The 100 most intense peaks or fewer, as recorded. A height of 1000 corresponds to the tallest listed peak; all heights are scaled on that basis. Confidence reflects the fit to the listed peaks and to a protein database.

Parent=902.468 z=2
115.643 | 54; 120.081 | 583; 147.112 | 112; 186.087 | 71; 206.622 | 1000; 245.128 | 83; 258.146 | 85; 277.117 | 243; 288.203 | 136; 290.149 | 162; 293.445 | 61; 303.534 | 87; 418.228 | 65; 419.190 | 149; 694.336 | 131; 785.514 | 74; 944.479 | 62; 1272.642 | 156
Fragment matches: 147.112 (y1); 418.228 (y4); 694.336 (y6); 944.479 (y8); 1272.642 (y11); 290.149 (b3); 419.190 (b4); 258.146 (y2-H2O); 277.117 (internal FE); 120.081 (imm. F)
What it could be:
1) AAFEITVQHLFEAAEK	highly likely
Mods: none
Molecular formula: C83H126N20O25
Cleavages seen: 7 of 15
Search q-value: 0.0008
From protein: DNA-directed RNA polymerase subunit Rpo1C (rpo1C, Q8U0M5)
Species: Pyrococcus furiosus
Measured neutral mass: 1802.921 Da
Stretches of unproven order: A1-F3, T6-Q8, H9-L10, F11-E12, A13-E15

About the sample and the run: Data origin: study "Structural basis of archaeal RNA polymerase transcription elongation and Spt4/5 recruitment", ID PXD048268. The sample was sourced from Pyrococcus furiosus. Experimental condition: material: His-tag affinity eluate from cell lysate; genotype: His-tagged rpoD (RNA polymerase subunit D); treatment: pulldown bait: His-tagged RNA polymerase; time: 12 hours growth; medium: half-strength SME with yeast extract, peptone, pyruvate; setting: 95 °C, anaerobic. The digesting enzyme was trypsin. The peptides were measured on Q Exactive HF.